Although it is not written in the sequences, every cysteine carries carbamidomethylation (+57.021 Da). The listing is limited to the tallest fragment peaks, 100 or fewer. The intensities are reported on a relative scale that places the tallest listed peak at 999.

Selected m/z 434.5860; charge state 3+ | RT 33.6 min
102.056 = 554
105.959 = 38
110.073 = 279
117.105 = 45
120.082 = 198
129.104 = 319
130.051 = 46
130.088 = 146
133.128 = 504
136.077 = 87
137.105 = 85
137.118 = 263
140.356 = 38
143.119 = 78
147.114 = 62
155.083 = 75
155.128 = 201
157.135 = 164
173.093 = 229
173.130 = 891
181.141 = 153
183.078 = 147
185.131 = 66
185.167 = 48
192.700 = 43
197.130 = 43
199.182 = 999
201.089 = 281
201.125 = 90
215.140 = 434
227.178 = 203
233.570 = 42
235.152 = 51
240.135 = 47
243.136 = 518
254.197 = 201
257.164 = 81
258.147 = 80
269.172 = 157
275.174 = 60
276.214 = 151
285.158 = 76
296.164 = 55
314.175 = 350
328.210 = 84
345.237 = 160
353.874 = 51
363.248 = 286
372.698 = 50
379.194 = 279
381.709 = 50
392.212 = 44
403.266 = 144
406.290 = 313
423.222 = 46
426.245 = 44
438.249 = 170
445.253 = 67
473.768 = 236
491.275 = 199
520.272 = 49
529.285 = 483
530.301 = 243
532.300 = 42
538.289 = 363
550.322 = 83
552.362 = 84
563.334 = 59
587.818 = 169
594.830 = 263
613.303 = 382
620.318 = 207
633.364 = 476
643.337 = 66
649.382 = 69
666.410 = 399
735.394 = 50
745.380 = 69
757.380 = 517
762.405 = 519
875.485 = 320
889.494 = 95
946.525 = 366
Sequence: ILEALETEKQK - 99%
Modifications: none
Formula: C57H100N14O20
Theoretical neutral mass: 1300.7238 Da
Share of listed intensity explained: 39%
Precursor neutral mass: 1300.736 Da
Residues whose order the peaks leave open: T7-E8
Assigned peaks: 199.182 a2, 102.056 imm E, 762.405 y6, 529.285 y9-H2O 2+, 633.364 y5, 946.525 y8, 538.289 y9 2+, 314.175 int. LEA, 875.485 y7, 129.104 y1-H2O, 594.830 y10 2+, 473.768 y8 2+, 227.178 b2, 438.249 y7 2+, 130.088 y1-NH3, 403.266 y3, 257.164 y2-H2O, 258.147 y2-NH3, 745.380 y6-NH3, 147.114 y1, 275.174 y2, 296.164 int. LEA-H2O, 381.709 y6 2+, 372.698 y6-H2O 2+

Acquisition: The sample material stems from Homo sapiens. The protease here was trypsin. Fragmentation by HCD.